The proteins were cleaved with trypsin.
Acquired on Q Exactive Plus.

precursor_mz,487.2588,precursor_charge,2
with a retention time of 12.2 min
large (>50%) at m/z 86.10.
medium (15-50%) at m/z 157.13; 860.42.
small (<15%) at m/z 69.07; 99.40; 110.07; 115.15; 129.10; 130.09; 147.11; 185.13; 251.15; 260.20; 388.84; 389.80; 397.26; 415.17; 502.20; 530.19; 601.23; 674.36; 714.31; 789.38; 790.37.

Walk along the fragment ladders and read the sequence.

The precursor at m/z 487.2588 with charge 2+ has a neutral mass of 972.503 Da.

Reading the y ions from the C-terminus, with water plus a proton (19.018) as the start:
y1 147.11: +128.09 = K
y2 260.20: +113.09 = L/I
y3 397.26: +137.06 = H
y5 674.36: +277.10 = a gap, perhaps N + Y
y6 789.38: +115.02 = D
y7 860.42: +71.04 = A
Whole peptide (MH+) minus the last y ion: 113.09 = L/I

b ions, from the N-terminus, starting at a proton (1.007):
b2 185.13: +184.12 = a gap, perhaps A + L/I
b 714.31: +529.18 = unidentified residues
Taking water and the last b ion from MH+ leaves 241.19 = a gap, perhaps K + L/I

That gives LAD<277.10>HLK; these steps do not settle the rest. Leu and Ile weigh the same, so both are written L.

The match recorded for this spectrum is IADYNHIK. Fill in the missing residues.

The gap of 277.10 is YN, calculated 277.106.
The peptide's calculated mass is 972.503 Da.

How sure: 99%
Peaks accounted for: immonium L/I (86.10), immonium H (110.07), y1-H2O (129.10), y1-NH3 (130.09), y1 (147.11), a2 (157.13), b2 (185.13), int HI (251.15), y2 (260.20), y3 (397.26), int YNH (415.17), int DYNH (530.19), y5 (674.36), b6 (714.31), y6 (789.38), y7 (860.42)